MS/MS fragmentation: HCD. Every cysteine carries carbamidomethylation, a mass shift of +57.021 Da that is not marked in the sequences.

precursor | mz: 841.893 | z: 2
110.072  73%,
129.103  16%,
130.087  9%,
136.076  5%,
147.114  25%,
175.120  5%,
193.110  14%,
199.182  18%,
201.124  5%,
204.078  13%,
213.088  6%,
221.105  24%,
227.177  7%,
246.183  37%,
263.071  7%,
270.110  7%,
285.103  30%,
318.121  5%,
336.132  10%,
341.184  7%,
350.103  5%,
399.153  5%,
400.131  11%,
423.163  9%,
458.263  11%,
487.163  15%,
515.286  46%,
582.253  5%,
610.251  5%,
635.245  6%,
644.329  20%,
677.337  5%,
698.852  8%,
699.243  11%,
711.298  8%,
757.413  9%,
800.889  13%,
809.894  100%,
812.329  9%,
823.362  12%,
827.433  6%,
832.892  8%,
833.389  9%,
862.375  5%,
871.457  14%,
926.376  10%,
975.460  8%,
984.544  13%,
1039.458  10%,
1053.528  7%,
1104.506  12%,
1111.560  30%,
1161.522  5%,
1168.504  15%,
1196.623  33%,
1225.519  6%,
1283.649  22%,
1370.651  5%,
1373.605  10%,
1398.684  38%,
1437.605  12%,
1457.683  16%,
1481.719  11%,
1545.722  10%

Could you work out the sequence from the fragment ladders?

The precursor has m/z 841.893 and charge 2+, which gives a neutral mass of 1681.771 Da.

y series, reading in from the C-terminus, initial value water plus a proton (19.018):
y1 147.114: +128.096 = K
y2 246.183: +99.069 = V
y4 458.263: +212.080 = a gap that may be D + P (this step gives no order)
y5 515.286: +57.023 = G
y6 644.329: +129.043 = E
y7 757.413: +113.084 = L/I
y8 871.457: +114.044 = N
y9 984.544: +113.087 = L/I
y11 1196.623: +212.079 = a gap that may be D + P (this step gives no order)
y12 1283.649: +87.026 = S
y13 1398.684: +115.035 = D
y14 1545.722: +147.038 = M(+15.99)
From the final y ion to the whole peptide (MH+): 137.06 = H

From the N-terminus, the b series, with one proton (1.007) as its origin:
b2 285.103: +284.096 = a gap that may be H + M(+15.99) (this step gives no order)
b3 400.131: +115.028 = D
b4 487.163: +87.032 = S
b6 699.243: +212.080 = a gap that may be D + P (this step gives no order)
b7 812.329: +113.086 = L/I
b8 926.376: +114.047 = N
b9 1039.458: +113.082 = L/I
b10 1168.504: +129.046 = E
b11 1225.519: +57.015 = G
b13 1437.605: +212.086 = a gap that may be D + P (this step gives no order)
MH+ - H2O - last b ion: 227.16 = a gap that may be K + V (this step gives no order)

Partial sequence: HM[Oxidation]DS<212.080>LNLEG<212.086>VK. Read L as L or I.

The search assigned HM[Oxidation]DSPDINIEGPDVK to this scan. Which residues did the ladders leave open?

- PD: calculated 212.080, observed 212.080
- PD: calculated 212.080, observed 212.086
Peptide mass: 1681.762 Da (calculated).

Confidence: firm, 99%
Peak assignments: 110.072 (Imm-H), 129.103 (y1-H2O), 130.087 (y1-NH3), 147.114 (y1), 213.088 (int PD), 221.105 (b2-CH4SO), 246.183 (y2), 263.071 (int M[Oxidation]D), 270.110 (int GPD), 285.103 (b2), 336.132 (b3-CH4SO), 350.103 (int M[Oxidation]DS), 399.153 (int EGPD), 400.131 (b3), 423.163 (b4-CH4SO), 458.263 (y4), 487.163 (b4), 515.286 (y5), 635.245 (b6-CH4SO), 644.329 (y6), 699.243 (b6), 757.413 (y7), 809.894 (precursor-CH4SO++), 812.329 (b7), 832.892 (precursor-H2O++), 833.389 (precursor-H2O++ M+1), 862.375 (b8-CH4SO), 871.457 (y8), 926.376 (b8), 975.460 (b9-CH4SO), 984.544 (y9), 1039.458 (b9), 1104.506 (b10-CH4SO), 1161.522 (b11-CH4SO), 1168.504 (b10), 1196.623 (y11), 1225.519 (b11), 1283.649 (y12), 1373.605 (b13-CH4SO), 1398.684 (y13), 1437.605 (b13), 1481.719 (y14-CH4SO), 1545.722 (y14)